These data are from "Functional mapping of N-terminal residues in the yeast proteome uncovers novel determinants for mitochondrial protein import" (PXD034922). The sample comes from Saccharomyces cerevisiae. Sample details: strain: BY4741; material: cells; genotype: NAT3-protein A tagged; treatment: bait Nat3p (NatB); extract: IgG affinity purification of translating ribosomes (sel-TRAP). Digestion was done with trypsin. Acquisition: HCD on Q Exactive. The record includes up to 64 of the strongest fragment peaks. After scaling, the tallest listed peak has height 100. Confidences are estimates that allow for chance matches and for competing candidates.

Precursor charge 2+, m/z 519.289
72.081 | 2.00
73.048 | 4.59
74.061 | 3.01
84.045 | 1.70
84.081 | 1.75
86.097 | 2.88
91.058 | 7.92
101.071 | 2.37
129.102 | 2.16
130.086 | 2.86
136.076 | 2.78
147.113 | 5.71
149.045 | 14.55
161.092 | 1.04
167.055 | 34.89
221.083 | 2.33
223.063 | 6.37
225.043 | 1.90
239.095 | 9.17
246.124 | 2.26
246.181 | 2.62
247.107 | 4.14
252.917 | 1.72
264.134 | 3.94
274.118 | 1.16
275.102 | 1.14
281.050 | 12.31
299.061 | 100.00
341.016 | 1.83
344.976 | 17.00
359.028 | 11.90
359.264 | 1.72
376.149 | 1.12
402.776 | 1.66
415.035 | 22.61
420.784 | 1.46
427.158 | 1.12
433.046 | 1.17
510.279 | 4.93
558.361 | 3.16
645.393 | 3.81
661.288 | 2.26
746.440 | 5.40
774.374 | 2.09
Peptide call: QYTSAQLVK [0.90]
Modifications: none
Elemental formula: C46H76N12O15
Explained intensity: 19%
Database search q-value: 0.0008
From protein: U3 small nucleolar RNA-associated protein 15 (UTP15, Q04305)
Organism: Saccharomyces cerevisiae
Residues the ladder does not order: Q1-Y2, A5-Q6
Assignments: 147.113 = y1; 746.440 = y7; 510.279 = precursor-18^2; 264.134 = a2; 645.393 = y6; 558.361 = y5; 74.061 = T immonium; 86.097 = L/I immonium; 130.086 = y1-17; 136.076 = Y immonium; 246.181 = y2; 101.071 = a1; 661.288 = b6-18; 129.102 = y1-18; 774.374 = b7-18; 72.081 = V immonium; 84.081 = K-17 immonium; 359.264 = y3; 84.045 = Q-17 immonium; 274.118 = b2-18; 275.102 = b2-17; 376.149 = b3-17